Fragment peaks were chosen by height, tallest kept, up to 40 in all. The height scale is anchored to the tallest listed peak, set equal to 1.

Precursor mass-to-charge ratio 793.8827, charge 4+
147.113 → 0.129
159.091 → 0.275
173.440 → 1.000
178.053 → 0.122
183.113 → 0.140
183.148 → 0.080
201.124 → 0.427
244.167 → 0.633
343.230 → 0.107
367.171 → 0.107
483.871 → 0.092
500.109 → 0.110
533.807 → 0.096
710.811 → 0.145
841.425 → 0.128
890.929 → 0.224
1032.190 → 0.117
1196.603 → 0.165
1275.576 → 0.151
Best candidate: EVWTQHPGEGTAVSGGSEEKDFSDVTVVPK, probability 0.60; else anything else, probability 0.40
Measured neutral mass: 3171.502 Da
Fragment annotation: 147.113 = y1+, 244.167 = y2+, 343.230 = y3+, 890.929 = y17++, 1196.603 = y24++, 1275.576 = b12-H2O+, 201.124 = a2+, 367.171 = int(TQH), 159.091 = Imm-W

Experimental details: This sample is of Mus musculus origin. Immunoprecipitation of SLX/SLXL1 from mouse testis lysate followed by mass spectrometry. Testes from wild type, Slx knockout, Slxl1 knockout and double knockout males were compared to identify interacting proteins. Digestion was done with trypsin. Fragmentation | HCD.